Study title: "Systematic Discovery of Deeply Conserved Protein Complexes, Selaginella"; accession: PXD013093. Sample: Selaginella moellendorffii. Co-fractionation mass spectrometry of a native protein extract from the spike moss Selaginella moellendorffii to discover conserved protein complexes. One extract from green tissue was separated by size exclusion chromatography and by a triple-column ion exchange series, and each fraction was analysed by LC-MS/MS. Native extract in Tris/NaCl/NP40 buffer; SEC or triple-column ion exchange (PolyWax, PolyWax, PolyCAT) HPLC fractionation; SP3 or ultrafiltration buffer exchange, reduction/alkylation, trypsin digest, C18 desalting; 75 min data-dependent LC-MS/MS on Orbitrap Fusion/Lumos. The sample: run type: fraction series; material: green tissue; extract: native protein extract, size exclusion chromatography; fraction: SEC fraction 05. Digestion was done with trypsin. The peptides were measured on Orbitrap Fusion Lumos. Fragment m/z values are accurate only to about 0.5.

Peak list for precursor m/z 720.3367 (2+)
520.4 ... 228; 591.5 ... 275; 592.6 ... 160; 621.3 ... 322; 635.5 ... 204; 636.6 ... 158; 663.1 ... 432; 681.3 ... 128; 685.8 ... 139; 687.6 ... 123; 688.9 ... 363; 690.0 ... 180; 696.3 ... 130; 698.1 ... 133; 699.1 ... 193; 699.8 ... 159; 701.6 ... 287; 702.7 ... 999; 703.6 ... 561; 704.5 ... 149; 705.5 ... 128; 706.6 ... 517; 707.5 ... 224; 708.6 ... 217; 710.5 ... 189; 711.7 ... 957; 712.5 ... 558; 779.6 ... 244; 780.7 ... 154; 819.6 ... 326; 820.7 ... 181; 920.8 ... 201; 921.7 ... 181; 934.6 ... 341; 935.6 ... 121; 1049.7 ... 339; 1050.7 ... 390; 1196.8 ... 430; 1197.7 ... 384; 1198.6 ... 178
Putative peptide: DKFDDLADSAGSAK - confident, 99%
Calculated mass: 1438.6576 Da; Mass error: +0.9 ppm; Matched intensity: 43%; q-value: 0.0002; Source protein: Uncharacterized protein (SELMODRAFT_6419, D8RAX6); Residues: 45-58; Measured neutral mass: 1438.659 Da
What each peak is: 520.4 = y6, 635.5 = y7, 706.6 = y8, 819.6 = y9, 934.6 = y10, 1049.7 = y11, 1196.8 = y12, 663.1 = y13 2+, 621.3 = b5, 711.7 = precursor-H2O 2+, 707.5 = y8 isotope, 820.7 = y9 isotope, 935.6 = y10 isotope, 1197.7 = y12 isotope